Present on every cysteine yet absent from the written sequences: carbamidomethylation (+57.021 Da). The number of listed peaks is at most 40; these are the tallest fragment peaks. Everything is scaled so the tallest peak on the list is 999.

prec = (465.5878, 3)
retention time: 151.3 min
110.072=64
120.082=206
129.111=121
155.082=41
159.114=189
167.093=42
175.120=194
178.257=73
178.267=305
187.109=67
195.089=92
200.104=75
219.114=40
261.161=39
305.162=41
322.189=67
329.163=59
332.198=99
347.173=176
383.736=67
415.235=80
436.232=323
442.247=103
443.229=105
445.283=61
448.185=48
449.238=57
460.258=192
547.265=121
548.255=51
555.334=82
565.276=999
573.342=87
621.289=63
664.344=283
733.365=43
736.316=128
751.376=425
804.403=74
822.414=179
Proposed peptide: QAFLLASVENFR
Certainty: 99%
Chemical formula: C64H99N17O18
Monoisotopic mass: 1393.7354 Da
Share of listed intensity explained: 78%
Backbone bonds with an ion: 10 of 11
Source protein: Two-component response regulator protein (tcrX, Q2K547)
Location: 97-108
Organism: Rhizobium etli
Neutral mass: 1393.742 Da
Residues the ladder does not order: Q1-A2
Ions assigned:
  175.120 y1
  322.189 y2
  436.232 y3
  565.276 y4
  664.344 y5
  751.376 y6
  822.414 y7
  200.104 b2
  347.173 b3
  460.258 b4
  573.342 b5
  305.162 y2-NH3
  547.265 y4-H2O
  733.365 y6-H2O
  804.403 y7-H2O
  329.163 b3-H2O
  442.247 b4-H2O
  443.229 b4-NH3
  555.334 b5-H2O
  159.114 int SV-CO
  187.109 int SV
  219.114 int AF
  261.161 int FL
  332.198 int AFL
  445.283 int AFLL
  120.082 imm. F

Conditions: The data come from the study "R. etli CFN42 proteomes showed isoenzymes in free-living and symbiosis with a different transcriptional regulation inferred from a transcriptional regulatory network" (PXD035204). organism=Rhizobium etli CFN 42. Cells lysed in urea/CHAPS, reduced, alkylated with IAA, ethanol-precipitated, lysines chemically acetylated, trypsin-digested, SDC removed; nano-LC-MS/MS on Orbitrap, MaxQuant label-free identification. The sample: strain: CFN42; material: bacteroids from root nodules; setting: symbiosis with Phaseolus vulgaris; time: 18 days post-inoculation. Enzymatic digestion was performed using trypsin. Instrument = LTQ; fragmentation = HCD.